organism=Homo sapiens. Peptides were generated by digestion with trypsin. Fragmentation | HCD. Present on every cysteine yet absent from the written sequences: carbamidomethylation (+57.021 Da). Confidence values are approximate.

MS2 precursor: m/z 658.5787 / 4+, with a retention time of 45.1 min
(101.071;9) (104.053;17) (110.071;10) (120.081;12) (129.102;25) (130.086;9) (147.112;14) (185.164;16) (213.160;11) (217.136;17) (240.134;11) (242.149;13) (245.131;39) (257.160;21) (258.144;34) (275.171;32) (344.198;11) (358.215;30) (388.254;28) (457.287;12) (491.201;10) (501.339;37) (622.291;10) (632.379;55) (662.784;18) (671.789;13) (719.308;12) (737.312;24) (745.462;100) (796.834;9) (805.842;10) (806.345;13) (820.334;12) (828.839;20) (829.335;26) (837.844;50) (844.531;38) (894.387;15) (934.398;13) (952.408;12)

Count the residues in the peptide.
22 residues in total.

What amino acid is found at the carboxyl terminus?
Lysine, symbol K.

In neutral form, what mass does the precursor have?
2630.286 Da, i.e. (m/z − 1.00728) × 4.

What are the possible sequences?
- ENQHLDSQKM[+15.9949]DMSNIVLMLIQK, high, 85%
- ENQHLDSQKMDM[+15.9949]SNIVLMLIQK, very low, 15%
These differ only in where the modification sits.

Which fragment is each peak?
m/z 101.07: immonium Q
m/z 104.05: immonium M
m/z 110.07: immonium H
m/z 129.10: y1-18
m/z 130.09: y1-17
m/z 147.11: y1
m/z 185.16: internal-IV-28
m/z 213.16: internal-IV
m/z 217.14: internal-LM-28
m/z 242.15: internal-IQ
m/z 245.13: internal-LM
m/z 257.16: y2-18
m/z 258.14: y2-17
m/z 275.17: y2
m/z 344.20: internal-VLM
m/z 358.22: internal-LML
m/z 388.25: y3
m/z 457.29: internal-IVLM
m/z 491.20: b4-18
m/z 501.34: y4
m/z 622.29: b5
m/z 632.38: y5
m/z 662.78: b11-18(2+)
m/z 671.79: b11(2+)
m/z 719.31: b6-18
m/z 745.46: y6
m/z 806.35: b7-18
m/z 828.84: b14-18(2+)
m/z 829.34: b14-17(2+)
m/z 837.84: b14(2+)
m/z 844.53: y7
m/z 894.39: b15(2+)
m/z 934.40: b8-18
m/z 952.41: b8

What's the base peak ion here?
The signal at m/z 745.462 corresponds to y6, namely the last 6 residues (LMLIQK), charge 1+.